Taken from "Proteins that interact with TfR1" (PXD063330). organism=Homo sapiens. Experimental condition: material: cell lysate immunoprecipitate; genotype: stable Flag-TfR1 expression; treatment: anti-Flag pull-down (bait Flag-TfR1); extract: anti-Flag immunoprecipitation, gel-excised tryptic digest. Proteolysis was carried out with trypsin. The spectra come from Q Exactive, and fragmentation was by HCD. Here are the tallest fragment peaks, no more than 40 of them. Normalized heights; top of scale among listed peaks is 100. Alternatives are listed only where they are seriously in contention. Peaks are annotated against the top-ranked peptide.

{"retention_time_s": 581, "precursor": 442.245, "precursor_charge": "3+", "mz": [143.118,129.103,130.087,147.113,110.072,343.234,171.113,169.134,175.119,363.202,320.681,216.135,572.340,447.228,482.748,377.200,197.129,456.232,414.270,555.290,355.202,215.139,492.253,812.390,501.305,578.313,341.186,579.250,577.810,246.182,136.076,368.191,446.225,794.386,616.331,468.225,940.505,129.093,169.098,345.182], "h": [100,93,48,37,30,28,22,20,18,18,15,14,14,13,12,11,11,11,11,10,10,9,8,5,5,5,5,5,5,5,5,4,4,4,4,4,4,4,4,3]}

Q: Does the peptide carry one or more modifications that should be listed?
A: Modifications to report: none.

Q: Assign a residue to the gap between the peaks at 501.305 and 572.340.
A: Observed difference: 71.035. Matching residue: alanine (A). Residue mass: 71.037.

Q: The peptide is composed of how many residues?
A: It contains 13 residues.

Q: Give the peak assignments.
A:
147.113 → y(1)
246.182 → y(2)
343.234 → y(3)
414.270 → y(4)
501.305 → y(5)
572.340 → y(6)
355.202 → y(7)^2+
577.810 → y(11)^2+
171.113 → b(2)
616.331 → b(6)
377.200 → b(7)^2+
456.232 → b(9)^2+
129.103 → y(1)-H2O
130.087 → y(1)-NH3
368.191 → b(7)-H2O^2+
447.228 → b(9)-H2O^2+
482.748 → b(10)-H2O^2+
143.118 → a(2)
169.098 → internal AP
169.134 → internal PV-CO
197.129 → internal PV
216.135 → internal SK
446.225 → internal SKET
110.072 → imm. H
578.313 → y(11)^2+ M+1

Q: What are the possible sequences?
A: GLSKETHASAPVK
Probability correct: 99%
Runners-up: n/a

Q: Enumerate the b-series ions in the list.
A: b2, b6, b7 and b9.

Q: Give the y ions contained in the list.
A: y1, y2, y3, y4, y5, y6, y7 and y11.

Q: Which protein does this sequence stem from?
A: Hexokinase-2 (HK2, P52789), residues 498 to 510.

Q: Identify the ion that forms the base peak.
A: You are looking at a(2) at m/z 143.118, which corresponds to the first 2 residues (GL), charge 1+, minus CO.